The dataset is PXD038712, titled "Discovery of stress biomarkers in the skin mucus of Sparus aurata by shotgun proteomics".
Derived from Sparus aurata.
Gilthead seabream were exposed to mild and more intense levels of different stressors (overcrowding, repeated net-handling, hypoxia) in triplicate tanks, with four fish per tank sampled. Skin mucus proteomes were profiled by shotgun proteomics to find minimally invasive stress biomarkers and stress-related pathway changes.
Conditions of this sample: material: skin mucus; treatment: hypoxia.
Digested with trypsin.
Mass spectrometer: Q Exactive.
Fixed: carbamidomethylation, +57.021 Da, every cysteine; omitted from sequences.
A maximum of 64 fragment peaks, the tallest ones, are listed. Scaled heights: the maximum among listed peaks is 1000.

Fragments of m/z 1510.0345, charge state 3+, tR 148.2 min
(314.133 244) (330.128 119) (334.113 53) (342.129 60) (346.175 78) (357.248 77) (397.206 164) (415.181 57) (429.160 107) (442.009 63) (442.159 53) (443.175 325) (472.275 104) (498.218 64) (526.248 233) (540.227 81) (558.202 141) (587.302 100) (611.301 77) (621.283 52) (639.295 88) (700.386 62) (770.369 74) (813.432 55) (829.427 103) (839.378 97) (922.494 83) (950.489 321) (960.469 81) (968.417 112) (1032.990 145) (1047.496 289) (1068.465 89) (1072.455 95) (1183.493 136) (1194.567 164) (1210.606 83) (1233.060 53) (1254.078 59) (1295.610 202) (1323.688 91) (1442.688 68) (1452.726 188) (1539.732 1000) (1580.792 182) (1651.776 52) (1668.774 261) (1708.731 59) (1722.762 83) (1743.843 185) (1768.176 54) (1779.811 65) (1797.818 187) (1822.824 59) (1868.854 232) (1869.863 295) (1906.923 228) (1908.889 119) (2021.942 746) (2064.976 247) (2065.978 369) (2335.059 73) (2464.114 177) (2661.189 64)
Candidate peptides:
#1 ISVEEALAHPYLEQYYDPTDEPVAEEPFTFSMELDDLPK, probability 99%
Chemical formula: C206H299N43O70S
Error: -1.4 ppm
Cleavages seen: 25 of 38
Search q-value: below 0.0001
Neutral mass: 4527.082 Da
Residues whose order the peaks leave open: I1-A8, P10-Y11, P18-D20, P22-V23, L37-K39
Peak assignments: y(13) 1539.732, b(17) 2021.942, y(18) M+1 2065.978, int PTDE 443.175, b(9) 950.489, y(16) M+1 1869.863, y(9) 1047.496, y(14) 1668.774, y(18) 2064.976, int DPT 314.133, int PVAEE 526.248, y(16) 1868.854, b(16) 1906.923, y(11) 1295.610, b(13) 1452.726, y(15) 1797.818, b(15) 1743.843, b(14) 1580.792, b(21) 2464.114, y(10) 1194.567, int EPVA 397.206, y(18)²⁺ 1032.990, int EEA 330.128, int DPTD 429.160, y(4) 472.275, y(7) 829.427, y(5) 587.302, b(12) 1323.688, int PTDEPV 639.295, b(11) 1210.606, a(9) 922.494, int PTDEP 540.227, y(8) 960.469, int PFT 346.175, y(3) 357.248, b(6)-H2O 611.301, y(13)²⁺ 770.369, b(20) 2335.059, y(12) 1442.688, y(15)-H2O 1779.811, y(6) 700.386, int DEP 342.129, y(22)²⁺ 1254.078, b(8) 813.432, int YYD 442.159